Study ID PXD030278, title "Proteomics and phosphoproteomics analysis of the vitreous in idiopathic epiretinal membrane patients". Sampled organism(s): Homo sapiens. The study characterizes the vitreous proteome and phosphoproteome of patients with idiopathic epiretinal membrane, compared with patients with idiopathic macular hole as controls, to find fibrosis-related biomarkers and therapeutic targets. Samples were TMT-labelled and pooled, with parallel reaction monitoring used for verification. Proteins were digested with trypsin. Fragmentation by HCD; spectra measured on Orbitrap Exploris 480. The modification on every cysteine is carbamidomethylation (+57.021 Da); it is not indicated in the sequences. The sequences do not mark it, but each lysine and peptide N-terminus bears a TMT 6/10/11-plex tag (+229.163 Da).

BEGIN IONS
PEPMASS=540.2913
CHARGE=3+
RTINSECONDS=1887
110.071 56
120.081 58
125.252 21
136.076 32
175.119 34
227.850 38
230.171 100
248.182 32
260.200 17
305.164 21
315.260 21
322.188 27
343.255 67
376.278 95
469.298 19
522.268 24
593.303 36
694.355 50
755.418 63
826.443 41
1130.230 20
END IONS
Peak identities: 230.171 is tag ion; 343.255 is b_1; 755.418 is b_5; 120.081 is F immonium; 694.355 is y_6; 826.443 is b_6; 593.303 is y_5; 175.119 is y_1; 322.188 is y_2; 522.268 is y_4; 305.164 is y_2-NH3; 315.260 is a_1
Top hit: IPEGEAVTAAEFR (confident)
Modified residues: only the fixed ones | Error: -2.7 ppm | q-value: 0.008 | Protein match: Bone morphogenetic protein 7 (BMP7, P18075) | Protein positions: 163-175 | Neutral mass: 1617.852 Da | Stretches of unproven order: P2-E5, A10-E11